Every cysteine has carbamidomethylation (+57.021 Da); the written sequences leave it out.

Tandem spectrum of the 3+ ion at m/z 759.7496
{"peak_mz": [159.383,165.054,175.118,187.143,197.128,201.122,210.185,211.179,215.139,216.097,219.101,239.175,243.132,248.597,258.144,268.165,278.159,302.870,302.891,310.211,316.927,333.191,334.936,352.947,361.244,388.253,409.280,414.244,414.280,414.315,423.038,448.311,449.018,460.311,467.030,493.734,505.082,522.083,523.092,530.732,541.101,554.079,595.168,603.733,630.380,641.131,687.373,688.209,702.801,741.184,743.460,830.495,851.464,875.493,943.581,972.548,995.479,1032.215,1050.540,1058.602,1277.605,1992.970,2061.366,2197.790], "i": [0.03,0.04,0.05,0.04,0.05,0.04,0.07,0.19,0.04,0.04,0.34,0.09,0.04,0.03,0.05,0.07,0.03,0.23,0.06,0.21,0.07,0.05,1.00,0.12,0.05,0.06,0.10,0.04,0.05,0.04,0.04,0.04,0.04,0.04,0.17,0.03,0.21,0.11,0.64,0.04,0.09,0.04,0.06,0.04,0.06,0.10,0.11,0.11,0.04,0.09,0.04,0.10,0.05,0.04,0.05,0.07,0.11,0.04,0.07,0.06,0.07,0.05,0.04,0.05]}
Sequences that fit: {"(+26.02)-VIAVYDLGGGTFDISILEIQK": "very likely"}
PTMs: an acetaldehyde adduct on the N-terminus
Calculated monoisotopic mass: 2276.2304 Da
Intensity explained: 18%
Bond coverage: 10 of 20
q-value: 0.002
Taxon: Mus musculus
Observed mass: 2276.227 Da
Order not shown by the fragments: V1-I2, Y5-D6, L7-F12, L17-E18, I19-K21
Fragment assignments: 211.179 (a2), 239.175 (b2), 258.144 (y2-NH3), 310.211 (b3), 388.253 (y3), 409.280 (b4), 630.380 (y5), 687.373 (b6), 743.460 (y6), 830.495 (y7), 943.581 (y8), 1058.602 (y9)

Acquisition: Taxon: Mus musculus. Sample conditions: treatment: anti-DBT antibody pull-down. Proteins were subjected to digestion with trypsin. The instrument was Q Exactive, and the fragmentation method was HCD.